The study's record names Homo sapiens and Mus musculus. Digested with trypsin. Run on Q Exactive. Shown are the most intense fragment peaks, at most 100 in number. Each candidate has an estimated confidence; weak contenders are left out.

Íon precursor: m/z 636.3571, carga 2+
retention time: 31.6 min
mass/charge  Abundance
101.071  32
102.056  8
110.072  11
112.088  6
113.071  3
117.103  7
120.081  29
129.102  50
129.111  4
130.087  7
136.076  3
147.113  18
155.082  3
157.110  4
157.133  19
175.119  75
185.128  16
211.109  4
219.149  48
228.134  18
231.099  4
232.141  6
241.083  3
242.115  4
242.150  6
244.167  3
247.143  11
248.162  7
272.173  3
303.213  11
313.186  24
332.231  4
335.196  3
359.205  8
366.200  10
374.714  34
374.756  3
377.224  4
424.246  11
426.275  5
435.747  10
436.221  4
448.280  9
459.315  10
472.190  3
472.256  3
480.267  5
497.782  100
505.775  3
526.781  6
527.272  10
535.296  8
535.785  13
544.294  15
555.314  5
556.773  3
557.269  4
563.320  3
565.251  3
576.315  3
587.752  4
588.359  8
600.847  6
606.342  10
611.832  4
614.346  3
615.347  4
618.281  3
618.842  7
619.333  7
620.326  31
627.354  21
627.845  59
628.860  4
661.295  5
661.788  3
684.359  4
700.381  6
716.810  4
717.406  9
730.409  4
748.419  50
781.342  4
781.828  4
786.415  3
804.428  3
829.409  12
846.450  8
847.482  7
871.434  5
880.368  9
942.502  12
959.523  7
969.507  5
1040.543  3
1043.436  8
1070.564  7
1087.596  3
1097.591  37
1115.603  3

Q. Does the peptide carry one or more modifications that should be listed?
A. No, nothing to report.

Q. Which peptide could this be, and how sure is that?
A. ALQLEEERKR
Conf.: 99%

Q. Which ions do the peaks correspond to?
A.
101.071  Imm-Q
102.056  Imm-E
112.088  Imm-R-NH3
157.110  y1-H2O
157.133  a2
175.119  y1
185.128  b2
303.213  y2
313.186  b3
359.205  y5++
426.275  b4
459.315  y3
480.267  y7++
535.296  y8-H2O++
535.785  y8-NH3++
544.294  y8++
555.314  b5
588.359  y4
600.847  y9++
627.354  prec-H2O++
627.845  prec-NH3++
684.359  b6
700.381  y5-NH3
717.406  y5
829.409  y6-NH3
846.450  y6
942.502  y7-NH3
959.523  y7
969.507  b8
1070.564  y8-NH3
1087.596  y8
1097.591  b9

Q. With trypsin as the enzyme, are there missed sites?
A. It contains 2, located after R8 and K9.

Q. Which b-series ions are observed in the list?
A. b2, b3, b4, b5, b6, b8 and b9.

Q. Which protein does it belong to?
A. Ezrin (EZR, P15311, Homo sapiens), residues 372 to 381.

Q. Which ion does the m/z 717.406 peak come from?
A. m/z 717.406 is due to y5, that is, the last 5 residues (EERKR), charge 1+.